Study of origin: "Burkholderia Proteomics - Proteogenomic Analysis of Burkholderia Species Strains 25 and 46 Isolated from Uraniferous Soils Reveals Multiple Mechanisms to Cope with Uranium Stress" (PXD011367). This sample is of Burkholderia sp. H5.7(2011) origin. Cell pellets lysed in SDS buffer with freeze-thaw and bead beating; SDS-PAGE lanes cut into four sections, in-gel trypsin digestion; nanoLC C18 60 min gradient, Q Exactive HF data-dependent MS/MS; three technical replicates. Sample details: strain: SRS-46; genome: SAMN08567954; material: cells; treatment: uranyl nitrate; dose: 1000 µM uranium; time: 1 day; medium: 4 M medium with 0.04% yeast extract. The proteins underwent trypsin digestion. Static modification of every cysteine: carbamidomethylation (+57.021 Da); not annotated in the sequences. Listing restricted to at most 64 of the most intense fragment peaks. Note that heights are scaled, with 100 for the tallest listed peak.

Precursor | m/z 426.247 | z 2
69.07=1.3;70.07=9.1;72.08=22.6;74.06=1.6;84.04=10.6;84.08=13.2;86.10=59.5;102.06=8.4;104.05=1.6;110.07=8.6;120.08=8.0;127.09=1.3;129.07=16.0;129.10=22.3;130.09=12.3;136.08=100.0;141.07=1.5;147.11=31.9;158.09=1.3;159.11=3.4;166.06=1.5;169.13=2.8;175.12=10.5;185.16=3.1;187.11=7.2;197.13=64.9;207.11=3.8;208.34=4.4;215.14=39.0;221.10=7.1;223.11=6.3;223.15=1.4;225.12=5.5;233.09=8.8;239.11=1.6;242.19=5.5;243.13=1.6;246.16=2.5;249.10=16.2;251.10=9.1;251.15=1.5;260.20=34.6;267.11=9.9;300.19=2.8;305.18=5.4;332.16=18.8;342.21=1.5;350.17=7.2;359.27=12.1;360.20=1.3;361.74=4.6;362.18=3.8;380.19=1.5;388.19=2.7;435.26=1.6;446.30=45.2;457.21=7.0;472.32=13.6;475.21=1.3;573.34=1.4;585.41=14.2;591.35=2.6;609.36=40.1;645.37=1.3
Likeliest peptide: EIYSVLK (prob. 99%)
Mods: none; Elemental formula: C40H66N8O12; Monoisotopic mass: 850.4800 Da; Matched intensity: 70%; Protein match: Leucine--tRNA ligase (leuS, A0ABN5CYG0); Location: 710-716; Observed mass: 850.479 Da; Order not shown by the fragments: E1-I2
Peak annotations: y1 +K = 147.11; y2 +L = 260.20; y3 +V = 359.27; y4 +S = 446.30; y5 +Y = 609.36; y5++ = 305.18; b2 +EI = 243.13; y1-H2O = 129.10; y1-NH3 = 130.09; y2-H2O = 242.19; y5-H2O = 591.35; b2-H2O = 225.12; b3-H2O = 388.19; b4-H2O = 475.21; a1 = 102.06; a2 = 215.14; internal SV-CO = 159.11; internal SV = 187.11; internal YS-CO = 223.11; internal YS-H2O = 233.09; internal YS = 251.10; internal SVL = 300.19; internal YSV-H2O = 332.16; internal YSV = 350.17; Imm-V = 72.08; Imm-E-H2O = 84.04; Imm-K-NH3 = 84.08; Imm-L/I = 86.10; Imm-Y = 136.08